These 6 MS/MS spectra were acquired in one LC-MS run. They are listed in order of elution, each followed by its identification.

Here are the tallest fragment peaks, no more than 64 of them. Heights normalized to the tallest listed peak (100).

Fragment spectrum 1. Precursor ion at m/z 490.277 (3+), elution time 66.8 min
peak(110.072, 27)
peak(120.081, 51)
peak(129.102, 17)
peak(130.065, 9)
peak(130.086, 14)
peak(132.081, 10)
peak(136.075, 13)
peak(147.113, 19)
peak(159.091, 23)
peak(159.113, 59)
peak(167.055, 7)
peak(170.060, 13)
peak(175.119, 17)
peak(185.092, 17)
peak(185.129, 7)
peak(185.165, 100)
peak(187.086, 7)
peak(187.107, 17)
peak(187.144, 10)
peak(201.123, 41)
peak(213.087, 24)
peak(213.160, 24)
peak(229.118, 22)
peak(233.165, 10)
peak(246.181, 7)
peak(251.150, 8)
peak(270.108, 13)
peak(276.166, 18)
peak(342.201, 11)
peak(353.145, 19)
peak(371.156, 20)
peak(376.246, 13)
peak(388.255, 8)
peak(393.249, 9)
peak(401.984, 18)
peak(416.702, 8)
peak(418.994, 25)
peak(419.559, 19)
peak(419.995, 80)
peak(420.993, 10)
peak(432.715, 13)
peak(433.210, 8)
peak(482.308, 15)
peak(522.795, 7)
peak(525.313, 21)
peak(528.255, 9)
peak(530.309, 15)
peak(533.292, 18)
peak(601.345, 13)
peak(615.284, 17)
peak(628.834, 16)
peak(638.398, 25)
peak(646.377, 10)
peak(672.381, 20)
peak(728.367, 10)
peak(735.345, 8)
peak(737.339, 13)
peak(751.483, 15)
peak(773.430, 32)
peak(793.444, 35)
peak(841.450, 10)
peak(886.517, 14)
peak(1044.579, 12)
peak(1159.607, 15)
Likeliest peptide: VIPDGTITAAHFVK (confidence 99%)
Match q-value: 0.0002; Protein match: Immunoreactive mannoprotein MP88 (A0A0F7SI60); Order taken from the database: V1-I2, G5-T6
Identified fragments:
peak(110.072, 27) <H immonium>
peak(120.081, 51) <F immonium>
peak(129.102, 17) <y1-H2O>
peak(130.065, 9) <?>
peak(130.086, 14) <y1-NH3>
peak(132.081, 10) <?>
peak(136.075, 13) <?>
peak(147.113, 19) <y1>
peak(159.091, 23) <?>
peak(159.113, 59) <?>
peak(167.055, 7) <?>
peak(170.060, 13) <?>
peak(175.119, 17) <?>
peak(185.092, 17) <?>
peak(185.129, 7) <?>
peak(185.165, 100) <a2>
peak(187.086, 7) <?>
peak(187.107, 17) <?>
peak(187.144, 10) <?>
peak(201.123, 41) <?>
peak(213.087, 24) <?>
peak(213.160, 24) <b2>
peak(229.118, 22) <?>
peak(233.165, 10) <?>
peak(246.181, 7) <y2>
peak(251.150, 8) <?>
peak(270.108, 13) <internal-PDG>
peak(276.166, 18) <?>
peak(342.201, 11) <?>
peak(353.145, 19) <?>
peak(371.156, 20) <internal-PDGT>
peak(376.246, 13) <?>
peak(388.255, 8) <?>
peak(393.249, 9) <y3>
peak(401.984, 18) <?>
peak(416.702, 8) <?>
peak(418.994, 25) <?>
peak(419.559, 19) <y12+++>
peak(419.995, 80) <?>
peak(420.993, 10) <?>
peak(432.715, 13) <?>
peak(433.210, 8) <?>
peak(482.308, 15) <?>
peak(522.795, 7) <y10++>
peak(525.313, 21) <?>
peak(528.255, 9) <?>
peak(530.309, 15) <y4>
peak(533.292, 18) <?>
peak(601.345, 13) <y5>
peak(615.284, 17) <?>
peak(628.834, 16) <y12++>
peak(638.398, 25) <?>
peak(646.377, 10) <?>
peak(672.381, 20) <y6>
peak(728.367, 10) <?>
peak(735.345, 8) <?>
peak(737.339, 13) <?>
peak(751.483, 15) <?>
peak(773.430, 32) <y7>
peak(793.444, 35) <?>
peak(841.450, 10) <?>
peak(886.517, 14) <y8>
peak(1044.579, 12) <y10>
peak(1159.607, 15) <y11>
Apparently also in the isolation window: DLILHLAGK (2+, m/z 490.30): 229.118 [b2], 342.201 [b3], 388.255 [y4], 525.313 [y5], 638.398 [y6], 751.483 [y7]

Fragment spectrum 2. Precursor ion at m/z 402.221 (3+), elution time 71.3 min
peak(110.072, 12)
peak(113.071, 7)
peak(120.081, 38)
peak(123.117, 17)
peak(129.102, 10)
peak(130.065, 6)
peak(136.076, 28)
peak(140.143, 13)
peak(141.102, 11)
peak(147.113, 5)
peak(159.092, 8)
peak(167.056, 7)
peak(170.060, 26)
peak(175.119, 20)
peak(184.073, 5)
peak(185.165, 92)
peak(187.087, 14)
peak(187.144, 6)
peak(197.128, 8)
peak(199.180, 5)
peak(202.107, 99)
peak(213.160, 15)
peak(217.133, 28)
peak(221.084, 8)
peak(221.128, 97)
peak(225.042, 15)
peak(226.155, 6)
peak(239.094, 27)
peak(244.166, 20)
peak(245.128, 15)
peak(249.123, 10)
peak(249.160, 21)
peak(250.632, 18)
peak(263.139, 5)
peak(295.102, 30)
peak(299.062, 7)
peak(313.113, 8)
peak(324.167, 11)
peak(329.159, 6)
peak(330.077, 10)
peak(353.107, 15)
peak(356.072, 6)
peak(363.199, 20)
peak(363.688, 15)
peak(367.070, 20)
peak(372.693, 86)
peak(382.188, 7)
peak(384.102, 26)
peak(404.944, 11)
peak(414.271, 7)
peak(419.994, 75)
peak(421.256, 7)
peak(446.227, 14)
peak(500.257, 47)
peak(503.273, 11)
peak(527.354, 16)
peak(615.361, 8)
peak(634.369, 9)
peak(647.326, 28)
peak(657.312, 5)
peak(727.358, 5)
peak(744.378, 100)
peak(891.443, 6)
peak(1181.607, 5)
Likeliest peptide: VITFPFHTSR (confidence 99%)
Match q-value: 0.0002; Protein match: Hd-domain pdease-like protein (A0A0F7SEM5); Order taken from the database: V1-I2, T8-S9
Identified fragments:
peak(110.072, 12) <H immonium>
peak(113.071, 7) <?>
peak(120.081, 38) <F immonium>
peak(123.117, 17) <?>
peak(129.102, 10) <?>
peak(130.065, 6) <?>
peak(136.076, 28) <?>
peak(140.143, 13) <?>
peak(141.102, 11) <?>
peak(147.113, 5) <?>
peak(159.092, 8) <?>
peak(167.056, 7) <?>
peak(170.060, 26) <?>
peak(175.119, 20) <y1>
peak(184.073, 5) <?>
peak(185.165, 92) <a2>
peak(187.087, 14) <?>
peak(187.144, 6) <?>
peak(197.128, 8) <?>
peak(199.180, 5) <?>
peak(202.107, 99) <?>
peak(213.160, 15) <b2>
peak(217.133, 28) <?>
peak(221.084, 8) <?>
peak(221.128, 97) <internal-TF-CO>
peak(225.042, 15) <?>
peak(226.155, 6) <?>
peak(239.094, 27) <?>
peak(244.166, 20) <?>
peak(245.128, 15) <y2-NH3>
peak(249.123, 10) <internal-TF>
peak(249.160, 21) <?>
peak(250.632, 18) <y4++>
peak(263.139, 5) <?>
peak(295.102, 30) <?>
peak(299.062, 7) <?>
peak(313.113, 8) <?>
peak(324.167, 11) <y5++>
peak(329.159, 6) <?>
peak(330.077, 10) <?>
peak(353.107, 15) <?>
peak(356.072, 6) <?>
peak(363.199, 20) <y3>
peak(363.688, 15) <y6-H2O++>
peak(367.070, 20) <?>
peak(372.693, 86) <y6++>
peak(382.188, 7) <internal-PFH>
peak(384.102, 26) <?>
peak(404.944, 11) <?>
peak(414.271, 7) <?>
peak(419.994, 75) <?>
peak(421.256, 7) <?>
peak(446.227, 14) <y7++>
peak(500.257, 47) <y4>
peak(503.273, 11) <?>
peak(527.354, 16) <?>
peak(615.361, 8) <?>
peak(634.369, 9) <?>
peak(647.326, 28) <y5>
peak(657.312, 5) <?>
peak(727.358, 5) <y6-NH3>
peak(744.378, 100) <y6>
peak(891.443, 6) <y7>
peak(1181.607, 5) <?>

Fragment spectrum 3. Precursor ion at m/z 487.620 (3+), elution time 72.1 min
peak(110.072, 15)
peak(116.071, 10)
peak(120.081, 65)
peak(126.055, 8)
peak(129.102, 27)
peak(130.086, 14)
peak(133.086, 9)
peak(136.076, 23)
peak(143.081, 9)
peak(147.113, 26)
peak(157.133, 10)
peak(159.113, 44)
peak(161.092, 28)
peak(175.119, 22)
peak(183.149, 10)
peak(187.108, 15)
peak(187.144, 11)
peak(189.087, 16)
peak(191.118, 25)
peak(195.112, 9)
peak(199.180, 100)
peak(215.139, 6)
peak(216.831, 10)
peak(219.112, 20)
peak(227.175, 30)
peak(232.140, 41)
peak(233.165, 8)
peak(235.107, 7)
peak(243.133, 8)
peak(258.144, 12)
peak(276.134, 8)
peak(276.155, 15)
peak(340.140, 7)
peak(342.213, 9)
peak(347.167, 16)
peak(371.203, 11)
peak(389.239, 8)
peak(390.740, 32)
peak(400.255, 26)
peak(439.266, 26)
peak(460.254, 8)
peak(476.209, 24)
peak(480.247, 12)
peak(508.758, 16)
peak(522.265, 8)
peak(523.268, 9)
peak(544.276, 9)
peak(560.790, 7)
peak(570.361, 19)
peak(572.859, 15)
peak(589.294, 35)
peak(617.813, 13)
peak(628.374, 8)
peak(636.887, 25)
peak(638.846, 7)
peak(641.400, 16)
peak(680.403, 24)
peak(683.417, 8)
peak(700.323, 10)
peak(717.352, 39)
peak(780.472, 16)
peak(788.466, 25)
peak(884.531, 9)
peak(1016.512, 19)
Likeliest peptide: TSQLRPIYILEK (confidence 99%)
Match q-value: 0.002; Protein match: O-acyltransferase (A0A0F7SEA9); Order taken from the database: L4-I9
Identified fragments:
peak(110.072, 15) <?>
peak(116.071, 10) <?>
peak(120.081, 65) <?>
peak(126.055, 8) <?>
peak(129.102, 27) <y1-H2O>
peak(130.086, 14) <y1-NH3>
peak(133.086, 9) <?>
peak(136.076, 23) <Y immonium>
peak(143.081, 9) <?>
peak(147.113, 26) <y1>
peak(157.133, 10) <?>
peak(159.113, 44) <?>
peak(161.092, 28) <a2>
peak(175.119, 22) <?>
peak(183.149, 10) <?>
peak(187.108, 15) <?>
peak(187.144, 11) <?>
peak(189.087, 16) <b2>
peak(191.118, 25) <?>
peak(195.112, 9) <?>
peak(199.180, 100) <?>
peak(215.139, 6) <?>
peak(216.831, 10) <?>
peak(219.112, 20) <?>
peak(227.175, 30) <?>
peak(232.140, 41) <?>
peak(233.165, 8) <?>
peak(235.107, 7) <?>
peak(243.133, 8) <?>
peak(258.144, 12) <y2-H2O>
peak(276.134, 8) <?>
peak(276.155, 15) <y2>
peak(340.140, 7) <?>
peak(342.213, 9) <?>
peak(347.167, 16) <?>
peak(371.203, 11) <?>
peak(389.239, 8) <y3>
peak(390.740, 32) <?>
peak(400.255, 26) <?>
peak(439.266, 26) <?>
peak(460.254, 8) <?>
peak(476.209, 24) <?>
peak(480.247, 12) <?>
peak(508.758, 16) <?>
peak(522.265, 8) <?>
peak(523.268, 9) <?>
peak(544.276, 9) <?>
peak(560.790, 7) <?>
peak(570.361, 19) <?>
peak(572.859, 15) <y9++>
peak(589.294, 35) <?>
peak(617.813, 13) <?>
peak(628.374, 8) <y10-NH3++>
peak(636.887, 25) <y10++>
peak(638.846, 7) <?>
peak(641.400, 16) <?>
peak(680.403, 24) <y11++>
peak(683.417, 8) <?>
peak(700.323, 10) <?>
peak(717.352, 39) <?>
peak(780.472, 16) <?>
peak(788.466, 25) <?>
peak(884.531, 9) <?>
peak(1016.512, 19) <?>
Apparently also in the isolation window: SVFAGLPVGK (2+, m/z 487.79): 187.108 [b2], 400.255 [y4], 570.361 [y6], 641.400 [y7], 788.466 [y8]

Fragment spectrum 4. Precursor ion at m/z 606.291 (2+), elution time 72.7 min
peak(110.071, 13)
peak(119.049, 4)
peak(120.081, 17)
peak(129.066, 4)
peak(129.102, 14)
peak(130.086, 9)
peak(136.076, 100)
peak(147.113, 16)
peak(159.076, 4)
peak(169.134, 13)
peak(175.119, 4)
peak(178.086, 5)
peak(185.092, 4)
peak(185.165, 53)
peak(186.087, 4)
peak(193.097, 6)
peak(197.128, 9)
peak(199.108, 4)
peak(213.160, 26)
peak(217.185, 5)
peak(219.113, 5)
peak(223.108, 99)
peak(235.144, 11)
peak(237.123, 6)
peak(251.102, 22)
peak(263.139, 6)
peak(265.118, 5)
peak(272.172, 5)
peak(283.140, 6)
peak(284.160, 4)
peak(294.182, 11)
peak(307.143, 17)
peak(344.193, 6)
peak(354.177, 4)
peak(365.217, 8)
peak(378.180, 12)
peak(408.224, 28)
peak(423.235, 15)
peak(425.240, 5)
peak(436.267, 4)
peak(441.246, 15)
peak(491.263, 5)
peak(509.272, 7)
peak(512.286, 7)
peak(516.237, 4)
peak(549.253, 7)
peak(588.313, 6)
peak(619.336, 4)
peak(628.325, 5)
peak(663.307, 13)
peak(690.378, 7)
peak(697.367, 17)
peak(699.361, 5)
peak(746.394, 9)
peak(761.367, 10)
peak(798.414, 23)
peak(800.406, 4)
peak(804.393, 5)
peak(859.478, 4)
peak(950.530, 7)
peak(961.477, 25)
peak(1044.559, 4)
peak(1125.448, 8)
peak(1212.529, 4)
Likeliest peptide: SYYTGQFAFK (confidence 99%)
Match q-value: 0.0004; Protein match: E3 ubiquitin-protein ligase (A0A0F7SSK6); Order taken from the database: S1-Y2, G5-Q6
Identified fragments:
peak(110.071, 13) <?>
peak(119.049, 4) <?>
peak(120.081, 17) <F immonium>
peak(129.066, 4) <?>
peak(129.102, 14) <y1-H2O>
peak(130.086, 9) <y1-NH3>
peak(136.076, 100) <Y immonium>
peak(147.113, 16) <y1>
peak(159.076, 4) <internal-TG>
peak(169.134, 13) <?>
peak(175.119, 4) <?>
peak(178.086, 5) <?>
peak(185.092, 4) <?>
peak(185.165, 53) <?>
peak(186.087, 4) <internal-GQ>
peak(193.097, 6) <?>
peak(197.128, 9) <?>
peak(199.108, 4) <?>
peak(213.160, 26) <?>
peak(217.185, 5) <?>
peak(219.113, 5) <internal-FA>
peak(223.108, 99) <a2>
peak(235.144, 11) <?>
peak(237.123, 6) <internal-YT-CO>
peak(251.102, 22) <b2>
peak(263.139, 6) <?>
peak(265.118, 5) <internal-YT>
peak(272.172, 5) <?>
peak(283.140, 6) <?>
peak(284.160, 4) <?>
peak(294.182, 11) <y2>
peak(307.143, 17) <?>
peak(344.193, 6) <?>
peak(354.177, 4) <?>
peak(365.217, 8) <y3>
peak(378.180, 12) <?>
peak(408.224, 28) <?>
peak(423.235, 15) <?>
peak(425.240, 5) <?>
peak(436.267, 4) <?>
peak(441.246, 15) <?>
peak(491.263, 5) <?>
peak(509.272, 7) <?>
peak(512.286, 7) <y4>
peak(516.237, 4) <?>
peak(549.253, 7) <?>
peak(588.313, 6) <?>
peak(619.336, 4) <?>
peak(628.325, 5) <?>
peak(663.307, 13) <?>
peak(690.378, 7) <?>
peak(697.367, 17) <y6>
peak(699.361, 5) <?>
peak(746.394, 9) <?>
peak(761.367, 10) <?>
peak(798.414, 23) <y7>
peak(800.406, 4) <?>
peak(804.393, 5) <?>
peak(859.478, 4) <?>
peak(950.530, 7) <?>
peak(961.477, 25) <y8>
peak(1044.559, 4) <?>
peak(1125.448, 8) <?>
peak(1212.529, 4) <?>

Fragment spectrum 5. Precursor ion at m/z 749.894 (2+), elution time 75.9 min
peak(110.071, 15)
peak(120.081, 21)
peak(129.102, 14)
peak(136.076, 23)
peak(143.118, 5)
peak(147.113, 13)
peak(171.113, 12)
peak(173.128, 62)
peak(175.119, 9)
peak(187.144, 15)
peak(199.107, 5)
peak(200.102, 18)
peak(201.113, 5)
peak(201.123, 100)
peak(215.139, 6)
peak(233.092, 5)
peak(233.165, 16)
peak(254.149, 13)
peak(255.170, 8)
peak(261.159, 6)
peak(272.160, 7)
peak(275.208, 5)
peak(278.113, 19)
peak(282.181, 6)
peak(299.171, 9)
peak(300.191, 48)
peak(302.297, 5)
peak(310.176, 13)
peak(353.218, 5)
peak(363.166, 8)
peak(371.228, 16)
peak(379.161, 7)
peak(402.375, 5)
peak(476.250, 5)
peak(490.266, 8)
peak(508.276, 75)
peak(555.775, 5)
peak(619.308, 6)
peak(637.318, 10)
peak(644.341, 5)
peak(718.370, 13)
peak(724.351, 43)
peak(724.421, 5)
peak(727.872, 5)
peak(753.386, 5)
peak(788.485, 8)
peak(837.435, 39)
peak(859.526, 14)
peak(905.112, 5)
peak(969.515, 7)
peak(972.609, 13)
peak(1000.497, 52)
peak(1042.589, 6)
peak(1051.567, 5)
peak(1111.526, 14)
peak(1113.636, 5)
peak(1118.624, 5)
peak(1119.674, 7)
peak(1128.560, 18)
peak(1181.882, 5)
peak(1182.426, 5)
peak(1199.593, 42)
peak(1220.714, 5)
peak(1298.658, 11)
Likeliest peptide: SLVAQYISEPTYK (confidence 99%)
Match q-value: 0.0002; Protein match: Transcriptional coactivator CAPER (RRM superfamily) (A0A0F7SRX8); Order taken from the database: S1-L2, P10-T11
Identified fragments:
peak(110.071, 15) <?>
peak(120.081, 21) <?>
peak(129.102, 14) <y1-H2O>
peak(136.076, 23) <Y immonium>
peak(143.118, 5) <internal-VA-CO>
peak(147.113, 13) <y1>
peak(171.113, 12) <internal-VA>
peak(173.128, 62) <a2>
peak(175.119, 9) <?>
peak(187.144, 15) <?>
peak(199.107, 5) <internal-PT>
peak(200.102, 18) <internal-AQ>
peak(201.113, 5) <?>
peak(201.123, 100) <b2>
peak(215.139, 6) <?>
peak(233.092, 5) <?>
peak(233.165, 16) <?>
peak(254.149, 13) <?>
peak(255.170, 8) <?>
peak(261.159, 6) <?>
peak(272.160, 7) <?>
peak(275.208, 5) <?>
peak(278.113, 19) <?>
peak(282.181, 6) <b3-H2O>
peak(299.171, 9) <internal-VAQ>
peak(300.191, 48) <b3>
peak(302.297, 5) <?>
peak(310.176, 13) <y2>
peak(353.218, 5) <b4-H2O>
peak(363.166, 8) <internal-AQY>
peak(371.228, 16) <b4>
peak(379.161, 7) <?>
peak(402.375, 5) <?>
peak(476.250, 5) <internal-AQYI>
peak(490.266, 8) <y4-H2O>
peak(508.276, 75) <y4>
peak(555.775, 5) <y9-H2O++>
peak(619.308, 6) <y5-H2O>
peak(637.318, 10) <y5>
peak(644.341, 5) <b6-H2O>
peak(718.370, 13) <?>
peak(724.351, 43) <y6>
peak(724.421, 5) <?>
peak(727.872, 5) <?>
peak(753.386, 5) <?>
peak(788.485, 8) <?>
peak(837.435, 39) <y7>
peak(859.526, 14) <?>
peak(905.112, 5) <?>
peak(969.515, 7) <?>
peak(972.609, 13) <?>
peak(1000.497, 52) <y8>
peak(1042.589, 6) <?>
peak(1051.567, 5) <?>
peak(1111.526, 14) <y9-NH3>
peak(1113.636, 5) <?>
peak(1118.624, 5) <?>
peak(1119.674, 7) <?>
peak(1128.560, 18) <y9>
peak(1181.882, 5) <?>
peak(1182.426, 5) <?>
peak(1199.593, 42) <y10>
peak(1220.714, 5) <?>
peak(1298.658, 11) <y11>

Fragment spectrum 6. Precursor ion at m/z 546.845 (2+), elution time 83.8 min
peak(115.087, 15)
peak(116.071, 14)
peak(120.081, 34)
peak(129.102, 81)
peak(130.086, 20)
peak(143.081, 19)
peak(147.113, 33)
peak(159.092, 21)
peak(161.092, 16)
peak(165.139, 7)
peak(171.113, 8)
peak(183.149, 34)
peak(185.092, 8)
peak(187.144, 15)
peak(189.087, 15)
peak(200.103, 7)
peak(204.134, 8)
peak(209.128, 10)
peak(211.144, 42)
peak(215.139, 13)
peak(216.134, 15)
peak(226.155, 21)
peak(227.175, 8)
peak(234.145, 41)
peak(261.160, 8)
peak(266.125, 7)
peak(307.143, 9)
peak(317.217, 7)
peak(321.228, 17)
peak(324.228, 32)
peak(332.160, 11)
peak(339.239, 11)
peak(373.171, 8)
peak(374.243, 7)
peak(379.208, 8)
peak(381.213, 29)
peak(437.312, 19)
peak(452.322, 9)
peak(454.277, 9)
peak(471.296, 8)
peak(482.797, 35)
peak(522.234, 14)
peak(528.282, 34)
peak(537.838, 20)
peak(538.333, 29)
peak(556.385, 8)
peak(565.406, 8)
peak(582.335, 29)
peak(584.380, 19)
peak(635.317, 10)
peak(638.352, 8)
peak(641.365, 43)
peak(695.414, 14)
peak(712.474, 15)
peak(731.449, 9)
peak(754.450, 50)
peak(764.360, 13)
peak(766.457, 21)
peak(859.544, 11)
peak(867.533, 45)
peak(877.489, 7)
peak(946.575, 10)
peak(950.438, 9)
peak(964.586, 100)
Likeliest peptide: KPLILFFSK (confidence 99%)
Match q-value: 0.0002; Protein match: 2-oxoglutarate dehydrogenase, mitochondrial (A0A0F7SJU1); Order taken from the database: none
Identified fragments:
peak(115.087, 15) <?>
peak(116.071, 14) <?>
peak(120.081, 34) <F immonium>
peak(129.102, 81) <y1-H2O>
peak(130.086, 20) <y1-NH3>
peak(143.081, 19) <?>
peak(147.113, 33) <y1>
peak(159.092, 21) <?>
peak(161.092, 16) <?>
peak(165.139, 7) <?>
peak(171.113, 8) <?>
peak(183.149, 34) <internal-PL-CO>
peak(185.092, 8) <?>
peak(187.144, 15) <?>
peak(189.087, 15) <?>
peak(200.103, 7) <?>
peak(204.134, 8) <?>
peak(209.128, 10) <b2-NH3>
peak(211.144, 42) <internal-PL>
peak(215.139, 13) <?>
peak(216.134, 15) <y2-H2O>
peak(226.155, 21) <b2>
peak(227.175, 8) <internal-LI>
peak(234.145, 41) <y2>
peak(261.160, 8) <internal-LF>
peak(266.125, 7) <?>
peak(307.143, 9) <?>
peak(317.217, 7) <?>
peak(321.228, 17) <b3-H2O>
peak(324.228, 32) <internal-PLI>
peak(332.160, 11) <?>
peak(339.239, 11) <b3>
peak(373.171, 8) <?>
peak(374.243, 7) <internal-ILF>
peak(379.208, 8) <?>
peak(381.213, 29) <y3>
peak(437.312, 19) <internal-PLIL>
peak(452.322, 9) <b4>
peak(454.277, 9) <?>
peak(471.296, 8) <?>
peak(482.797, 35) <y8++>
peak(522.234, 14) <?>
peak(528.282, 34) <y4>
peak(537.838, 20) <precursor-H2O++>
peak(538.333, 29) <precursor-NH3++>
peak(556.385, 8) <?>
peak(565.406, 8) <b5>
peak(582.335, 29) <?>
peak(584.380, 19) <internal-PLILF>
peak(635.317, 10) <?>
peak(638.352, 8) <?>
peak(641.365, 43) <y5>
peak(695.414, 14) <?>
peak(712.474, 15) <b6>
peak(731.449, 9) <internal-PLILFF>
peak(754.450, 50) <y6>
peak(764.360, 13) <?>
peak(766.457, 21) <?>
peak(859.544, 11) <b7>
peak(867.533, 45) <y7>
peak(877.489, 7) <?>
peak(946.575, 10) <b8>
peak(950.438, 9) <?>
peak(964.586, 100) <y8>

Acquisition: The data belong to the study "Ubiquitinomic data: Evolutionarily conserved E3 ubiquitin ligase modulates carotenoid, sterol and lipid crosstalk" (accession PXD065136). Sample from Phaffia rhodozyma. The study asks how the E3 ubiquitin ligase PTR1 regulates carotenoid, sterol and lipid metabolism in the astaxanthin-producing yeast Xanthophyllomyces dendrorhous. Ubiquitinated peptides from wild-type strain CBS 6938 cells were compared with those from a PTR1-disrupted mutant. The sample: strain: CBS 6938; genotype: wild type; material: cells; time: 12 h culture; extract: K-ε-GG ubiquitin remnant peptide enrichment. Proteolysis: trypsin. Instrument and fragmentation method: Q Exactive HF-X, HCD.